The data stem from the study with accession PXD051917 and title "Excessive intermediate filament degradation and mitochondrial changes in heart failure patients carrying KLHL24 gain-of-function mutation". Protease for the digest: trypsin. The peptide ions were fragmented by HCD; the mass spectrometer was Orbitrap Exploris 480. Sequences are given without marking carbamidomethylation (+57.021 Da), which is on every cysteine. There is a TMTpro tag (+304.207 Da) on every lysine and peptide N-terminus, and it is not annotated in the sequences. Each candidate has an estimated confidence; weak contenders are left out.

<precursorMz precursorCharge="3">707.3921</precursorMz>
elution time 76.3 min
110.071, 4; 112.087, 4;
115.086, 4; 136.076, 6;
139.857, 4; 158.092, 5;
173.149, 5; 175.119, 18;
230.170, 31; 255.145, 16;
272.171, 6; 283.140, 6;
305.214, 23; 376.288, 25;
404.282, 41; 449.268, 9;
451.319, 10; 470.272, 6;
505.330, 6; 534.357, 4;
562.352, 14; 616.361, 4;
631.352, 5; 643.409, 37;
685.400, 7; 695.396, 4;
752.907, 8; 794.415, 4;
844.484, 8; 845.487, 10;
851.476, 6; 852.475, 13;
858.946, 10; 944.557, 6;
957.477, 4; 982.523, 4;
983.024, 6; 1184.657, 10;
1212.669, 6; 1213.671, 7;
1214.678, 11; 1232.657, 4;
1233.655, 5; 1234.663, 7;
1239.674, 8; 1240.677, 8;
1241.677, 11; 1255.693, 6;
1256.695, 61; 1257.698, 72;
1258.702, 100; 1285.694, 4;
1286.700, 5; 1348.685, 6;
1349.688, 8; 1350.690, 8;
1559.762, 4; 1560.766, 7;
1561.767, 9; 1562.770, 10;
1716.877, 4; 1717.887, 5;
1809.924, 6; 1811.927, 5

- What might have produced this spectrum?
  VPN[+0.9840]DKYYGAQTVR
Confidence: confident

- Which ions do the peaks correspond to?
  {"404.28": "b1", "376.29": "a1", "305.21": "cleaved tag", "175.12": "y1", "858.95": "y12(2+)", "752.91": "y10(2+)", "136.08": "imm Y", "1717.89": "y12 isotope", "158.09": "y1-NH3", "631.35": "y6", "616.36": "b3", "794.42": "y7", "112.09": "imm R-NH3", "695.40": "y9(2+)", "957.48": "y8", "1716.88": "y12"}

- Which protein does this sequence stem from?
  Fumarate hydratase, mitochondrial (FH, P07954), residues 62 to 74.

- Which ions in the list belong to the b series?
  b1 and b3.